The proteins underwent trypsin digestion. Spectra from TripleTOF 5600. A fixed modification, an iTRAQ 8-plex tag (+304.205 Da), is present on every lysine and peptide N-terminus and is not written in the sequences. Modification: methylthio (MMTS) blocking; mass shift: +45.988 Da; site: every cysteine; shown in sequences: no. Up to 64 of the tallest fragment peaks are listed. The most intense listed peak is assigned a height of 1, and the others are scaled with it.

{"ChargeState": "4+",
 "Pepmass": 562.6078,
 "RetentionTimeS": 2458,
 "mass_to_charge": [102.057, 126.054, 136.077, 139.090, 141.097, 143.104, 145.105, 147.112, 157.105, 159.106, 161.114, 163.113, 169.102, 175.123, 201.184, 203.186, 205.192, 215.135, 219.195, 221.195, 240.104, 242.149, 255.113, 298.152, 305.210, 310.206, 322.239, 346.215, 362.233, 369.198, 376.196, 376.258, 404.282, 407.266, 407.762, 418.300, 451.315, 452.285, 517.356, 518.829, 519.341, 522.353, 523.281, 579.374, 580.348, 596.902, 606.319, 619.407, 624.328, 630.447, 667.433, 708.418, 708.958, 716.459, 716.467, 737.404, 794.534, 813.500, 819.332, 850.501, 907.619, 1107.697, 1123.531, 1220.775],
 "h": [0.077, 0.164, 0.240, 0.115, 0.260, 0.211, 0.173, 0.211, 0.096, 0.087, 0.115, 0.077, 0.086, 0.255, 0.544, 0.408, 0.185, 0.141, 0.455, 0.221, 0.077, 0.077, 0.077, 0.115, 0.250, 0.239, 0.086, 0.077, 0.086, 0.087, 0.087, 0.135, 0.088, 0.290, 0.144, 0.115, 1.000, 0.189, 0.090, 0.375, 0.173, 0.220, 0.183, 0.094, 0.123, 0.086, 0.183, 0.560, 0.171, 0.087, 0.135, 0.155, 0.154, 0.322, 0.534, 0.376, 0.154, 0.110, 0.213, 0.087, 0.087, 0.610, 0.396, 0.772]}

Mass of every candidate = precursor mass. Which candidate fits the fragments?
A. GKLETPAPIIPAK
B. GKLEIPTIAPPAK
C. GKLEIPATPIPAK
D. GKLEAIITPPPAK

D

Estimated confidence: 99%
Peak labels: 451.315 [y1 +K]; 522.353 [y2 +A]; 619.407 [y3 +P]; 310.206 [y3^2+]; 716.459 [y4 +P]; 813.500 [y5 +P]; 362.233 [b1 +G]; 794.534 [b2 +K]; 907.619 [b3 +L]; 518.829 [b4^2+ +E]; 1107.697 [b5 +A]; 1220.775 [b6 +I]; 667.433 [b7^2+ +I]; 708.958 [b8-18^2+]; 305.210 [whole tag]